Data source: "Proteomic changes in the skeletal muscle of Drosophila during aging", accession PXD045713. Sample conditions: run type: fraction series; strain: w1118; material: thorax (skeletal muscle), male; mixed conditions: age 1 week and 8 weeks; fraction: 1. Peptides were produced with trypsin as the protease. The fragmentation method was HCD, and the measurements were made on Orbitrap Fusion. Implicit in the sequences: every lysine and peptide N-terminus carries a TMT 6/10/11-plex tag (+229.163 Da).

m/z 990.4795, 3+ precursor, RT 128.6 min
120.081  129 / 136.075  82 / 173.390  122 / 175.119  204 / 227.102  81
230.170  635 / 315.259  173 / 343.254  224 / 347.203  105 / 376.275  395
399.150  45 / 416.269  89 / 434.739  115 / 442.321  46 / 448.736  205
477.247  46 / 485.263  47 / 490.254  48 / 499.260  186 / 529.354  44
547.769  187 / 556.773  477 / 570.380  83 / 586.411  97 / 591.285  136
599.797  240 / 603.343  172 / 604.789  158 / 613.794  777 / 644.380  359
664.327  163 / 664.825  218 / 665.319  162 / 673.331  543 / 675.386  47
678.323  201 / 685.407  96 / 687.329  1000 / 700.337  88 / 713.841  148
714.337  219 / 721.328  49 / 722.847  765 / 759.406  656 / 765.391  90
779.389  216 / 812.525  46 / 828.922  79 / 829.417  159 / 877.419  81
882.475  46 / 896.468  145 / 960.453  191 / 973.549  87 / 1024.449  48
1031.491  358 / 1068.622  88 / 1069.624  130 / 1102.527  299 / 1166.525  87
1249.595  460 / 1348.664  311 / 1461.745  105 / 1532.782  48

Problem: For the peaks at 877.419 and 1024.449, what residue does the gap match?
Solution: The spacing comes out at 147.030. That corresponds to methionine (M) with oxidation, residue mass 147.035.

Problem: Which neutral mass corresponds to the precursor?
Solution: Mass (neutral) 2968.417 Da, computed as (m/z − 1.00728) × 3.

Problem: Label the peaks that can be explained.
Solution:
175.119 y(1)
347.203 y(3)
721.328 y(6)
877.419 y(8)
1024.449 y(9)
1166.525 y(11)
416.269 b(2)
529.354 b(3)
644.380 b(4)
759.406 b(5)
896.468 b(6)
448.736 b(6)++
499.260 b(7)++
556.773 b(8)++
613.794 b(9)++
687.329 b(10)++
722.847 b(11)++
779.389 b(12)++
828.922 b(13)++
960.453 y(9)-CH4SO
1031.491 y(10)-CH4SO
1102.527 y(11)-CH4SO
1249.595 y(12)-CH4SO
1348.664 y(13)-CH4SO
1461.745 y(14)-CH4SO
1532.782 y(15)-CH4SO
490.254 b(7)-H2O++
547.769 b(8)-H2O++
604.789 b(9)-H2O++
678.323 b(10)-H2O++
713.841 b(11)-H2O++
714.337 b(11)-NH3++
120.081 imm F
230.170 intact tag

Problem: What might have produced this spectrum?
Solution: SVLDDHTDNFAIVFAAM[Oxidation]GVNMETAR
Confidence: very strong, 99%

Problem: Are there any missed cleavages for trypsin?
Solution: Count: 0.